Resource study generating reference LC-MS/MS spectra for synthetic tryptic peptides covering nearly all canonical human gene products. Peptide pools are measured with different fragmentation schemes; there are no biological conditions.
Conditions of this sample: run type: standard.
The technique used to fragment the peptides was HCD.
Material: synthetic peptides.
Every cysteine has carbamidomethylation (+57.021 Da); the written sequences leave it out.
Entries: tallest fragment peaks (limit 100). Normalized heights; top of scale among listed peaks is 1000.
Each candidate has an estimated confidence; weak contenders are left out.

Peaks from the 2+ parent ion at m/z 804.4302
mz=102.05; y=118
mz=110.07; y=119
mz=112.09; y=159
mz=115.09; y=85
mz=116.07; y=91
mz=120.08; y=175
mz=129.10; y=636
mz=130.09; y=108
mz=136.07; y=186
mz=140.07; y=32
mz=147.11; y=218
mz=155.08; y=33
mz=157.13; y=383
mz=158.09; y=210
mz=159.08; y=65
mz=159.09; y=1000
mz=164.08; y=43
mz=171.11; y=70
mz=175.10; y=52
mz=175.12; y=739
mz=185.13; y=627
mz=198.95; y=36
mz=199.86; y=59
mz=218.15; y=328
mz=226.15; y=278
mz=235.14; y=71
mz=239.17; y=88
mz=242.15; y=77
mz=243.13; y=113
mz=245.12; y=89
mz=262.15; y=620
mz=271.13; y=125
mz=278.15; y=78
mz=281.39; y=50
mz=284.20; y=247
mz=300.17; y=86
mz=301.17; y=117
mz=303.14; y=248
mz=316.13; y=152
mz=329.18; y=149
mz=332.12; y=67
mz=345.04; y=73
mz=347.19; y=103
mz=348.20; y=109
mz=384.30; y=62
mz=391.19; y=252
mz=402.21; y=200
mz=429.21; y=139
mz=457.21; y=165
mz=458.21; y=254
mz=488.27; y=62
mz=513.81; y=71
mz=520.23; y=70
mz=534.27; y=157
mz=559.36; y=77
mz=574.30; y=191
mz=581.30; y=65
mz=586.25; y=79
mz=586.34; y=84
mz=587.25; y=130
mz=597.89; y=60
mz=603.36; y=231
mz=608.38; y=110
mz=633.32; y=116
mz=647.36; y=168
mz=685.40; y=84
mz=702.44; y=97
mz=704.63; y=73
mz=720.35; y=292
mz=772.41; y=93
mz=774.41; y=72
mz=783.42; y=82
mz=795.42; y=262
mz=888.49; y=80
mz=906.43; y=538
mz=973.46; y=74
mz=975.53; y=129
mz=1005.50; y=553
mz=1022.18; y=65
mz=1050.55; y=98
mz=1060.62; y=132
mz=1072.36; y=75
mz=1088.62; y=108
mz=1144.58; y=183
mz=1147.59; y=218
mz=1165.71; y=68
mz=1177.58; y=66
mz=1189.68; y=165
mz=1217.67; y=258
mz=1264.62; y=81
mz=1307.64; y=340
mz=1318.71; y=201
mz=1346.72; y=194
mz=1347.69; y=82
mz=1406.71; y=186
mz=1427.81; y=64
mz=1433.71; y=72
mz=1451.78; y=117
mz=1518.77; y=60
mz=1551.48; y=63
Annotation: [(175.12, "y1 +R"), (262.15, "y2 +S"), (391.19, "y3 +E"), (520.23, "y4 +E"), (633.32, "y5 +L"), (720.35, "y6 +S"), (906.43, "y7 +W"), (1005.50, "y8 +V"), (581.30, "y9²⁺ +R"), (185.13, "b2 +AL"), (284.20, "b3 +V"), (603.36, "b5 +YR"), (702.44, "b6 +V"), (975.53, "b8 +WS"), (488.27, "b8²⁺"), (1088.62, "b9 +L"), (1217.67, "b10 +E"), (1346.72, "b11 +E"), (158.09, "y1-NH3"), (245.12, "y2-NH3"), (1144.58, "y9-NH3"), (1307.64, "y10-NH3"), (1406.71, "y11-NH3"), (586.34, "b5-NH3"), (685.40, "b6-NH3"), (157.13, "a2"), (1060.62, "a9"), (1318.71, "a11"), (795.42, "precursor-H2O²⁺"), (243.13, "int. LE"), (102.05, "imm(E)"), (112.09, "imm(R-NH3)"), (136.07, "imm(Y)"), (159.09, "imm(W)")]
Possible identities:
1) ALVYRVWSLEESR, 0.99
PTMs: none | Molecular formula: C73H114N20O21 | Calculated monoisotopic mass: 1606.8467 Da | Error: -0.6 ppm | Intensity explained: 54% | Precursor neutral mass: 1606.846 Da | Residues whose order the peaks leave open: A1-L2